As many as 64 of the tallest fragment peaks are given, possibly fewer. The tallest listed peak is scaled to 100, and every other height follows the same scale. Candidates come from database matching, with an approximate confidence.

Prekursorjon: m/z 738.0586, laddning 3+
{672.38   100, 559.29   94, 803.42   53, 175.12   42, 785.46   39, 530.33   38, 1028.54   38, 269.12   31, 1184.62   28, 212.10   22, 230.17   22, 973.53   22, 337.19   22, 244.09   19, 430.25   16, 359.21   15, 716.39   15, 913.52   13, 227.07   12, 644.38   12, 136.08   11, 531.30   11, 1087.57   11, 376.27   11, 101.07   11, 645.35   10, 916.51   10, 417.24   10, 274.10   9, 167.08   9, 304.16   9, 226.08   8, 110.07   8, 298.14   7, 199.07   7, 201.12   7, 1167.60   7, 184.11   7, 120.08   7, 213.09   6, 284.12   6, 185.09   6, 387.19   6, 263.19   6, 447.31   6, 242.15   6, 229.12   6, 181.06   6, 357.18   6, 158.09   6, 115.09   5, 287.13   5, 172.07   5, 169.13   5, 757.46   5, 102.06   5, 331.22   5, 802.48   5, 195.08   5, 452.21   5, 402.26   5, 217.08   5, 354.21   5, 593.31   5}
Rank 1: (tmt)-EAELLQDPNGLSADIIER (near certain)
Mods: a TMT 6/10/11-plex tag on the N-terminus
Molecular formula: C92[13C]4H159N24[15N]O34
Bonds covered: 17 of 17
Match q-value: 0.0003
Species: Mus musculus
Precursor neutral mass: 2211.154 Da
Order not fixed by the main ion series: none
Peaks accounted for: [(101.07, "Imm-Q"), (102.06, "Imm-E"), (158.09, "y1-17"), (172.07, "int NG"), (175.12, "y1"), (184.11, "int PN-28"), (185.09, "int DP-28"), (201.12, "int LS"), (212.10, "int PN"), (213.09, "int DP"), (229.12, "int DI"), (230.17, "cleaved tag"), (242.15, "int LQ"), (244.09, "int QD"), (269.12, "int PNG"), (274.10, "int SAD"), (287.13, "y2-17"), (304.16, "y2"), (331.22, "a1"), (357.18, "int LQD"), (359.21, "b1"), (387.19, "int LSAD"), (402.26, "a2"), (417.24, "y3"), (430.25, "b2"), (530.33, "y4"), (531.30, "a3"), (559.29, "b3"), (644.38, "a4"), (645.35, "y5"), (672.38, "b4"), (716.39, "y6"), (757.46, "a5"), (785.46, "b5"), (803.42, "y7"), (913.52, "b6"), (916.51, "y8"), (973.53, "y9"), (1028.54, "b7"), (1087.57, "y10"), (1167.60, "y11-17"), (1184.62, "y11")]

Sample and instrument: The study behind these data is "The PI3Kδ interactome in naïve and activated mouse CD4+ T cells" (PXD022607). Origin (species): Mus musculus. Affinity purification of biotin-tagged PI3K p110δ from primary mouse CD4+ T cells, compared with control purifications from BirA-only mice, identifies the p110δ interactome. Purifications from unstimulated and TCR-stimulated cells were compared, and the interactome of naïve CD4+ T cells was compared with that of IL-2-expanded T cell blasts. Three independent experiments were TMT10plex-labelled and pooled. Sample conditions: material: CD4+ T cell blasts; extract: streptavidin affinity purification; mixed: p110δ-AviTag vs control pull-down, unstimulated vs TCR-stimulated. Digested with trypsin. Fragmentation: HCD; instrument: Q Exactive Plus.